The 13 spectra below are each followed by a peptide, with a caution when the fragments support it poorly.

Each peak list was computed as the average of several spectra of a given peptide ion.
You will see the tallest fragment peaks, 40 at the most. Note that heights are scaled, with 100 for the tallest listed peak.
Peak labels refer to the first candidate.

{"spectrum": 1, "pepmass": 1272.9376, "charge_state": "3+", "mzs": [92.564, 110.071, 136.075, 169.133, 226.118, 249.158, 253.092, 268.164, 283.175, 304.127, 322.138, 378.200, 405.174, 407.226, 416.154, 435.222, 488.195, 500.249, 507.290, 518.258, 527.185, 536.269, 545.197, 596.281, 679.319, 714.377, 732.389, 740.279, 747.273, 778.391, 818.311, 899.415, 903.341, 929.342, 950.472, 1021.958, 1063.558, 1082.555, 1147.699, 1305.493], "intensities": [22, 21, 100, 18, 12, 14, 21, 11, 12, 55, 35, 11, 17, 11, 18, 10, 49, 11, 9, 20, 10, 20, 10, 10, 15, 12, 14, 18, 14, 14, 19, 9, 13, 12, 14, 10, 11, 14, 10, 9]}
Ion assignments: y4 at 488.195 | y6 +HD at 740.279 | y7 +Y at 903.341 | y11 at 1305.493 | b3 +ASY at 322.138 | b4 +I at 435.222 | b5 +T at 536.269 | b7 +PV at 732.389 | b3-H2O at 304.127 | b5-H2O at 518.258 | b7-H2O at 714.377 | a4 at 407.226 | int PQ at 226.118 | int HD at 253.092 | int YIT at 378.200 | int YHD at 416.154 | int PMTVA at 500.249 | int PVPGGV at 507.290 | int EYHD at 545.197 | immonium H at 110.071 | immonium Y at 136.075
Best hit: ASYITPVPGGVGPMTVATLIEN[Deamidated]TLQACVEYHDPQDE
Confidence in the match: 60%

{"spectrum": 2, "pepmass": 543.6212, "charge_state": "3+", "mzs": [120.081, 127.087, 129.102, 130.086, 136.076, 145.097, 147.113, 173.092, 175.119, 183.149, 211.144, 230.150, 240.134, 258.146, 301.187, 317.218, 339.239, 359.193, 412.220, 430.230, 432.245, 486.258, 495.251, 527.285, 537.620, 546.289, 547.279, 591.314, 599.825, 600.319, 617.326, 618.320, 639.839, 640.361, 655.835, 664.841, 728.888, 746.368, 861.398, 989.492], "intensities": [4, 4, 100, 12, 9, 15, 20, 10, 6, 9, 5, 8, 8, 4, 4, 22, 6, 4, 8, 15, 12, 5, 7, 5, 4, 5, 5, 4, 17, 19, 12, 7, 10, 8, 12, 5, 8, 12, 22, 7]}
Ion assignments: y1 +K at 147.113 | y3 +GL at 317.218 | y4 +N[Deamidated] at 432.245 | y5 +N at 546.289 | y6 +A at 617.326 | y7 +E at 746.368 | y8 +N[Deamidated] at 861.398 | y9 +K at 989.492 | y9++ at 495.251 | y11++ +PI at 600.319 | y12++ +E at 664.841 | y13++ +K at 728.888 | y13+++ at 486.258 | b2 +AT at 173.092 | b3 +K at 301.187 | b4 +E at 430.230 | b5 +P at 527.285 | b6 +I at 640.361 | y1-H2O at 129.102 | y1-NH3 at 130.086 | y11-H2O++ at 591.314 | y12-H2O++ at 655.835 | b4-H2O at 412.220 | a2 at 145.097 | prec-H2O+++ at 537.620 | int PI-CO at 183.149 | int PI at 211.144 | int TK at 230.150 | int KE-H2O at 240.134 | int KE at 258.146 | int PIK at 339.239 | int TKE at 359.193 | y6 isotope at 618.320
Best hit: ATKEPIKN[Deamidated]EANN[Deamidated]GLK
Confidence in the match: 95%
Calculated mass: 1627.8417 Da

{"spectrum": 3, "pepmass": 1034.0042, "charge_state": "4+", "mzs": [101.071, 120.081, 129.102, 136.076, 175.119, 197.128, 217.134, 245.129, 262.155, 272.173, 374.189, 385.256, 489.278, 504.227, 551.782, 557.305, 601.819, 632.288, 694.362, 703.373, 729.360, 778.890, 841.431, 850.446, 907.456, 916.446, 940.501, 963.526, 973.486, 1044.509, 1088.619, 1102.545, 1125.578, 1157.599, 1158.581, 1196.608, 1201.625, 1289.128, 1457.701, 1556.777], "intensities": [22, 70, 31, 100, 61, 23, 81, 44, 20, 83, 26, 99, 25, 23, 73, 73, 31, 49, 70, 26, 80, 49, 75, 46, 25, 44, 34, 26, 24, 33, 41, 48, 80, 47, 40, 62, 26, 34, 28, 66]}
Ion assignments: y1 +R at 175.119 | y2 +P at 272.173 | y3 +I at 385.256 | y5 +GD at 557.305 | y6 +H at 694.362 | y7 +F at 841.431 | y8 +V at 940.501 | y10 +GQ at 1125.578 | y11 +A at 1196.608 | y18++ at 973.486 | y23++ at 1289.128 | b8 at 907.456 | b9 +H at 1044.509 | b10 +I at 1157.599 | b12 +WN at 1457.701 | b12++ at 729.360 | b13 +V at 1556.777 | b13++ at 778.890 | int VP at 197.128 | int PF-CO at 217.134 | int PF at 245.129 | int PFQM at 504.227 | int PFQMQ at 632.288 | immonium Q at 101.071 | immonium F at 120.081 | immonium Y at 136.076
Best hit: C[Pyro-carbamidomethyl]LVPFGLHHIWNVPFQMQIGEYTN[Deamidated]AAGQVFHGDIPR
Confidence in the match: 85%
Calculated mass: 4131.9876 Da

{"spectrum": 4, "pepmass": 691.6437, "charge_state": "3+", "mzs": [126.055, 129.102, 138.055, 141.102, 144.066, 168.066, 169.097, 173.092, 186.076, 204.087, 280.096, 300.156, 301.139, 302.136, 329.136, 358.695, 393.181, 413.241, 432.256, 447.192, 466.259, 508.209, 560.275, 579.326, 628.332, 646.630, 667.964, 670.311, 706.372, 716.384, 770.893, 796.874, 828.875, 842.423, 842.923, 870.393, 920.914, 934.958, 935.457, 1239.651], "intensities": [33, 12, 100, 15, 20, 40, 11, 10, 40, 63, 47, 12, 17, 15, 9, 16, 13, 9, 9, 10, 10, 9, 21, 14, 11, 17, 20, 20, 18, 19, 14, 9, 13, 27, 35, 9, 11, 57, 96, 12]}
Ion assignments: y4 at 432.256 | y5 +F at 579.326 | y6 +H at 716.384 | y6++ at 358.695 | y8++ +SK at 466.259 | y14++ at 828.875 | y17+++ +PTM[Oxidation] at 667.964 | b2 +AP at 169.097 | y14-CH4SO++ at 796.874 | a2 at 141.102 | prec-CH4SO+++ at 670.311
Best hit: APTM[Oxidation]GEM[Oxidation]YNDSKHFSIGR
Confidence in the match: 90%
Calculated mass: 2071.9092 Da

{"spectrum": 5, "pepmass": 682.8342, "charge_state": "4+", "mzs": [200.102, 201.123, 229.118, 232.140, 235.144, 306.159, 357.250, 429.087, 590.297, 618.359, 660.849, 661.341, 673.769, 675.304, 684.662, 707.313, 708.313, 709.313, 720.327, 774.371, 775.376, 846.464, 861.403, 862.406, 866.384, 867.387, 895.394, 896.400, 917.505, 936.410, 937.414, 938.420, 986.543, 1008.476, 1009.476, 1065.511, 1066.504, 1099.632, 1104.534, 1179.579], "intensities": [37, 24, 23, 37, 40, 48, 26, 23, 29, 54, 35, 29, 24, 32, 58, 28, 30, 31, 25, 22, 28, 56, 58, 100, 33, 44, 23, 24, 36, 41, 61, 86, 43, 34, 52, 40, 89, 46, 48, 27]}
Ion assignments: y3 +PLK at 357.250 | y9 at 986.543 | y10 +L at 1099.632 | b2 +AQ at 200.102 | b24+++ at 861.403 | b9-CH4SO at 862.406
Best hit: AQAAHQM[Oxidation]ATC[Carbamidomethyl]AMNNILAQMNGKPLK
Confidence in the match: 40%
Other possibilities: AQAAHQMATC[Carbamidomethyl]AM[Oxidation]NNILAQMNGKPLK, 20%
Localization is not certain.

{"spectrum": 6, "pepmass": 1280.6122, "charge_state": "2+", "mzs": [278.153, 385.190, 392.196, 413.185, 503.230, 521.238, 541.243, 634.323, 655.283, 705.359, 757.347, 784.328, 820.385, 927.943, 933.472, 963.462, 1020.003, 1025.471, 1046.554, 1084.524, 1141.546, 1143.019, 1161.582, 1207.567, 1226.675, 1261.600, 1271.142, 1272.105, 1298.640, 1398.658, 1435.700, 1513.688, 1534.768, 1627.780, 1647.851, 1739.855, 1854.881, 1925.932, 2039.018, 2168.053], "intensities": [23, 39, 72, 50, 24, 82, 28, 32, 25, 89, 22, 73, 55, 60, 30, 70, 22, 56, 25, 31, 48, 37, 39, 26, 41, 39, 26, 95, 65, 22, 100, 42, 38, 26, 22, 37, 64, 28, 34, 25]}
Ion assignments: y2 +MK at 278.153 | y3 +N at 392.196 | y4 +E at 521.238 | y5 +I at 634.323 | y6 +A at 705.359 | y7 +D at 820.385 | y8 +I at 933.472 | y9 +I at 1046.554 | y10 +D at 1161.582 | y11 +H at 1298.640 | y12 +H at 1435.700 | y13 +V at 1534.768 | y14 +L at 1647.851 | b4 at 413.185 | b5 +Q at 541.243 | b21++ at 1207.567 | y4-H2O at 503.230 | a4 at 385.190 | prec-NH3++ at 1272.105
Best hit: C[Pyro-carbamidomethyl]VGIQN[Deamidated]EQLVHHDIIDAIENMK
Confidence in the match: 70%
Other possibilities: C[Pyro-carbamidomethyl]VGIQNEQ[Deamidated]LVHHDIIDAIENMK, 30%
Localization is not certain.

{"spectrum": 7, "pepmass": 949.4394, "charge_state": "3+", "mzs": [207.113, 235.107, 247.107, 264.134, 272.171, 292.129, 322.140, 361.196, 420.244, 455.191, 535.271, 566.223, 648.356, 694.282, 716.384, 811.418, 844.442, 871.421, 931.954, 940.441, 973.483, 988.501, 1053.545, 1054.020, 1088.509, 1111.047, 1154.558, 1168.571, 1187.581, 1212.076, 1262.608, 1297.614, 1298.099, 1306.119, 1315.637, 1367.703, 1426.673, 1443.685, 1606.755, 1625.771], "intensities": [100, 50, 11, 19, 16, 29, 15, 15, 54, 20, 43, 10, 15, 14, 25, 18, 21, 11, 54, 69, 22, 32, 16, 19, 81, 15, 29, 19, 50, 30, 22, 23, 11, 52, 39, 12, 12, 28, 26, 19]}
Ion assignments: y4 at 420.244 | y5 +N[Deamidated] at 535.271 | y6 +L at 648.356 | y7 +Y at 811.418 | y9 +LE at 1053.545 | y10 +D at 1168.571 | y12 +AK at 1367.703 | y17++ at 931.954 | y18++ +L at 988.501 | y19++ +M at 1054.020 | b2 +AY at 235.107 | b3 +S at 322.140 | y24-NH3++ at 1298.099 | a2 at 207.113
Best hit: AYSTDSN[Deamidated]MLGATHEAKDLEYLN[Deamidated]SSVK
Confidence in the match: 99%
Calculated mass: 2845.2964 Da

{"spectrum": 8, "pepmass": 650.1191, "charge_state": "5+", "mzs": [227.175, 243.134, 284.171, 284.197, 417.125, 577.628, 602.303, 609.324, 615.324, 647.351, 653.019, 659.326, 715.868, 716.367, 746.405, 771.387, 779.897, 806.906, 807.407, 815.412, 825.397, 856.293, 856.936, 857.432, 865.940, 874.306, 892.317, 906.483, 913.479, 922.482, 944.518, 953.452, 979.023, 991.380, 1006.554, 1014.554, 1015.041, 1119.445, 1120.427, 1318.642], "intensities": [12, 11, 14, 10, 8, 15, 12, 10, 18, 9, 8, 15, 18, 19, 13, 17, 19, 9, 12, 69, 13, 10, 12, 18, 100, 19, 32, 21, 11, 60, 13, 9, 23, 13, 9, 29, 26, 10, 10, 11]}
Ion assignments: y2 +HK at 284.171 | y7 at 825.397 | y8 +Q at 953.452 | y10++ +HL at 602.303 | y11++ +N at 659.326 | y12++ +I at 715.868 | y13++ +Q at 779.897 | y14++ +A at 815.412 | y15++ +T at 865.940 | y15+++ at 577.628 | y16++ +L at 922.482 | y16+++ at 615.324 | y17++ +L at 979.023 | y17+++ at 653.019 | b4 at 417.125 | b9 at 892.317 | b10 +V at 991.380 | b11 +Q[Deamidated] at 1120.427 | y13-NH3++ at 771.387 | y14-NH3++ at 806.906 | y15-H2O++ at 856.936 | y15-NH3++ at 857.432 | y16-H2O++ at 913.479 | b9-H2O at 874.306 | int LL at 227.175 | int VAL at 284.197 | y12++ isotope at 716.367 | y14-NH3++ isotope at 807.407
Best hit: DAN[Deamidated]DTGSTEVQ[Deamidated]VALLTAQINHLQGHFAEHK
Confidence in the match: 98%
Calculated mass: 3245.5589 Da

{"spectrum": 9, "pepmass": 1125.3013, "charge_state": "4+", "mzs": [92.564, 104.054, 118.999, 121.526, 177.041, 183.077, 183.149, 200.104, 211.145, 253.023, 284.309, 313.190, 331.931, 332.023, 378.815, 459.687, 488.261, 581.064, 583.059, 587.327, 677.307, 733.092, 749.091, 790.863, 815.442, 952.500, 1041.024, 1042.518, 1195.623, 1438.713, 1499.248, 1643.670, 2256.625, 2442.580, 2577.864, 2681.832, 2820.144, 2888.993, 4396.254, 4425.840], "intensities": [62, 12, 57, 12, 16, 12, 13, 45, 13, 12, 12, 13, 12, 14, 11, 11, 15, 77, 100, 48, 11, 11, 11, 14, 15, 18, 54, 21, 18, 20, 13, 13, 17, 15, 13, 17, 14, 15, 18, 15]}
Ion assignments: y4 at 488.261 | y5 +V at 587.327 | y7 +LD at 815.442 | y8 +H at 952.500 | y11 +ATA at 1195.623 | y13 +QD at 1438.713 | y19++ at 1041.024 | b2 +AQ at 200.104 | b3 +L at 313.190 | b2-NH3 at 183.077 | immonium M at 104.054
Best hit: AQLASMGLNTASVAGMNLLADDACVPLTTMVQDATAHLDVGQQR
Confidence in the match: 60%

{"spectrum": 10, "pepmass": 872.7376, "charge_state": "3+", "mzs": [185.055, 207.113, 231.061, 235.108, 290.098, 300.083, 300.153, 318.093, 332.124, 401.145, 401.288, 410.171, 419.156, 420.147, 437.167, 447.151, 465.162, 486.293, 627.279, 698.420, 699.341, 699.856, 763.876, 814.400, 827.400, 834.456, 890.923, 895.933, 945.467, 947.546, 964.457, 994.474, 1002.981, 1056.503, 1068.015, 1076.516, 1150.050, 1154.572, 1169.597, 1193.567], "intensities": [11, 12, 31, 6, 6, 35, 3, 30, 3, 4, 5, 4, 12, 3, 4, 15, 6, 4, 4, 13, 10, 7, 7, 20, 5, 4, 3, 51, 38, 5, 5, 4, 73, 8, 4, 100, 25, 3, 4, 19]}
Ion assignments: y5 at 627.279 | y7 +SI at 827.400 | y9 +TQ at 1056.503 | y10 +L at 1169.597
Best hit: DAN[Deamidated]GIN[Deamidated]SN[Deamidated]ATSASLQLTQSIFDMSK
Confidence in the match: 60%

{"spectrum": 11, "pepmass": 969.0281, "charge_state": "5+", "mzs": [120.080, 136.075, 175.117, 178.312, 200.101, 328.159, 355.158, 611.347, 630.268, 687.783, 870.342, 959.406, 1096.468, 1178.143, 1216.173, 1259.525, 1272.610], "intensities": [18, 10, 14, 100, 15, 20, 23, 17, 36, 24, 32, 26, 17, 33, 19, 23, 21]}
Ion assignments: y1 +R at 175.117 | y8 at 959.406 | y9 +H at 1096.468 | y10 +Y at 1259.525 | y10++ at 630.268 | y11++ +N[Deamidated] at 687.783 | y14++ +SYD at 870.342 | b2 +AQ at 200.101 | b3 +Q at 328.159 | b6 +LGI at 611.347 | int PEQ at 355.158 | immonium F at 120.080 | immonium Y at 136.075
Best hit: AQQLGITPEQMIGEMSQEHQTDFAGFNISYDN[Deamidated]YHSTHSEENR
Confidence in the match: 55%

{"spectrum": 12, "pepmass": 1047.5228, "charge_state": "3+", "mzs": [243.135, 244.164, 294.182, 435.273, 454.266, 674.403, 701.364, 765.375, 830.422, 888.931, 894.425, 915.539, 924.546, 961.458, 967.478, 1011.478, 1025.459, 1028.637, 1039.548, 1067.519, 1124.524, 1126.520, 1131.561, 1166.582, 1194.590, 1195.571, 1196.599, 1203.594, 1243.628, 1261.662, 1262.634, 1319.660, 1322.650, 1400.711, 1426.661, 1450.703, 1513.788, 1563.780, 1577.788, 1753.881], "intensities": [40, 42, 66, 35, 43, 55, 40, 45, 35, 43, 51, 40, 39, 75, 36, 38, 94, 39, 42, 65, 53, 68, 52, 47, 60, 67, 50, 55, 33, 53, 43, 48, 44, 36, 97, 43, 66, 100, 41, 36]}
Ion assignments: y6 at 765.375 | y7 +E at 894.425 | y8 +M at 1025.459 | y9 +V at 1124.524 | y10 +A at 1195.571 | y14 at 1577.788 | b12 at 1194.590 | b14 +GA at 1322.650 | b15 +Q at 1450.703 | b16 +L at 1563.780 | y7-CH4SO at 830.422 | y8-CH4SO at 961.458 | y10-CH4SO at 1131.561 | y14-CH4SO at 1513.788 | y25-H2O++ at 1319.660 | a12 at 1166.582 | int PLTAA at 454.266
Best hit: DLANALDTSHGVGAQLPLTAAVMEMM[Oxidation]QALR
Confidence in the match: 60%
Other possibilities: DLANALDTSHGVGAQLPLTAAVMEM[Oxidation]MQALR, 30%
Localization is not certain.

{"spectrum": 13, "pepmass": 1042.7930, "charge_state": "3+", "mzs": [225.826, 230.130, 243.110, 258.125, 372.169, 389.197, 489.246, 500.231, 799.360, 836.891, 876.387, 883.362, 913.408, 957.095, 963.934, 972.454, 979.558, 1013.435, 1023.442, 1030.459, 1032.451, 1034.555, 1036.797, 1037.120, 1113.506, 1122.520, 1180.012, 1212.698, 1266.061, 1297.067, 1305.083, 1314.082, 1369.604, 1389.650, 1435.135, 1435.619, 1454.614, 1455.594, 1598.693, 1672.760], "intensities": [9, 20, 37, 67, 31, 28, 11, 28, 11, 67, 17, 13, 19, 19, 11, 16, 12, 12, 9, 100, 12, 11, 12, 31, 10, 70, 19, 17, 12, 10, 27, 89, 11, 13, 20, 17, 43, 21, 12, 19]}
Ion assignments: y5 at 489.246 | y9 at 876.387 | y11 +PG at 1030.459 | y15 at 1389.650 | y17 +PW at 1672.760 | y17++ at 836.891 | y19++ +RD at 972.454 | y22++ +GQD at 1122.520 | y23++ +N[Deamidated] at 1180.012 | y26++ +PGN at 1314.082 | y28++ +NQ at 1435.135 | y28+++ at 957.095 | b2 +AW at 258.125 | b3 +N at 372.169 | b4 +Q at 500.231 | b8 at 883.362 | b13 at 1454.614 | y11-NH3 at 1013.435 | y19-NH3++ at 963.934 | y22-H2O++ at 1113.506 | y26-H2O++ at 1305.083 | y27-NH3++ at 1369.604 | a2 at 230.130 | prec-H2O+++ at 1036.797 | prec-NH3+++ at 1037.120 | int NQ at 243.110 | y28++ isotope at 1435.619 | b13 isotope at 1455.594
Best hit: AWNQPGNN[Deamidated]GQDRDPWGSSKPGGNSEGNGNK
Confidence in the match: 90%
Calculated mass: 3125.3572 Da

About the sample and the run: Material from Escherichia coli was analysed. The spectra were recorded with HCD fragmentation.